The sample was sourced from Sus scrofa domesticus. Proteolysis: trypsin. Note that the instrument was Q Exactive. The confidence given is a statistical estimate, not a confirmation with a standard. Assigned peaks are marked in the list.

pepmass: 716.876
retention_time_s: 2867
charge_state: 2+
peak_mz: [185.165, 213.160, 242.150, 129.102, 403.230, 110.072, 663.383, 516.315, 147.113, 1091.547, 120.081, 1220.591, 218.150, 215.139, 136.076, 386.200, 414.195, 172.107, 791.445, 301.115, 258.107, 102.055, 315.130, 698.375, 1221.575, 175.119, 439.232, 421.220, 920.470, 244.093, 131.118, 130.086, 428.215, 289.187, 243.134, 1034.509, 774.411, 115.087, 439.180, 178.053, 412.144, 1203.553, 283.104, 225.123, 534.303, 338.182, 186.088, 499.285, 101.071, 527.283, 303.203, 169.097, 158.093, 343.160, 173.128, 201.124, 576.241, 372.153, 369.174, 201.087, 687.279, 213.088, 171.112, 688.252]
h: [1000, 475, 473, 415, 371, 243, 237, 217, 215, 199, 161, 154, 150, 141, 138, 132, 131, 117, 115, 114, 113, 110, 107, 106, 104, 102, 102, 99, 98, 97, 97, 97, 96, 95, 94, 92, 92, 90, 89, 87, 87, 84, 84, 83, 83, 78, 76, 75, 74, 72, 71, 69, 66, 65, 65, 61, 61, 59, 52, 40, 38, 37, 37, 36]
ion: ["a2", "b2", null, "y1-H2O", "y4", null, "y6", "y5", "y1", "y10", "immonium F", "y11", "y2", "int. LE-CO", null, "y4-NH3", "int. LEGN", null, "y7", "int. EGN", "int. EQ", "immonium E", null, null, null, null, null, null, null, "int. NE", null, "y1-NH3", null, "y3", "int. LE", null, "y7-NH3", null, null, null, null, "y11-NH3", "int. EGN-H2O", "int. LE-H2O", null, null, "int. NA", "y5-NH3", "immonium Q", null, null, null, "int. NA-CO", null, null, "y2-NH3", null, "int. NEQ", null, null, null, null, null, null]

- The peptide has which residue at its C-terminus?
  Lysine [K].

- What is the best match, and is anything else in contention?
  VLEGNEQFINAAK (confidence 0.99)

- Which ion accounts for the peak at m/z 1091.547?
  m/z 1091.547, ion y10, the last 10 residues (GNEQFINAAK), charge 1+.

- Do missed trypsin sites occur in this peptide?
  None were missed.

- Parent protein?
  Trypsin (P00761), residues 65 to 77; the same sequence is also encoded elsewhere (other genes: 2).